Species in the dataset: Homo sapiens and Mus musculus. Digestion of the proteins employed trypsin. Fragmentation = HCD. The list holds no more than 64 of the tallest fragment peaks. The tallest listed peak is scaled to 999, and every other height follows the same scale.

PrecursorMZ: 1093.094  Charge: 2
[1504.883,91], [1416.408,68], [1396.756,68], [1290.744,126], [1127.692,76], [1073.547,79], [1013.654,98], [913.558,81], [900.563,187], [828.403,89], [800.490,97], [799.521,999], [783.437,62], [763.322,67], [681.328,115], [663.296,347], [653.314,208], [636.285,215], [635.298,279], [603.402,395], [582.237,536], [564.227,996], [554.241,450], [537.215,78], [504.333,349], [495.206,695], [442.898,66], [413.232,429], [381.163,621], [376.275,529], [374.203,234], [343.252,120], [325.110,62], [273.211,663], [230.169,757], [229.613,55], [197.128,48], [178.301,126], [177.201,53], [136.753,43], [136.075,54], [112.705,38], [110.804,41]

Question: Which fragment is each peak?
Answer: y1 +K[+229.1629] (376.275); y2 +Q (504.333); y3 +V (603.402); y5 +PV (799.521); y6 +T (900.563); y7 +L (1013.654); y8 +N (1127.692); y11 +LTY (1504.883); b1 +[+229.1629]-C[+47.9847] (381.163); b2 +N (495.206); b3 +S (582.237); b3-H2O (564.227); b4-H2O (663.296); a3 (554.241); int. PV (197.128); imm. Y (136.075); whole tag (230.169)

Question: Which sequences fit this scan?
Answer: [+229.1629]-C[+47.9847]NSVLTYNLTPVVQK[+229.1629]
Confidence: 0.90

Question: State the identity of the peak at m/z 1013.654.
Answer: m/z 1013.654 is assigned as y7, that is, the last 7 residues (LTPVVQK), charge 1+.

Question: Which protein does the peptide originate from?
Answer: Lysosome-associated membrane glycoprotein 2 (Lamp2, P17047, Mus musculus), residues 149 to 163.

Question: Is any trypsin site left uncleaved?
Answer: Missed cleavages: none.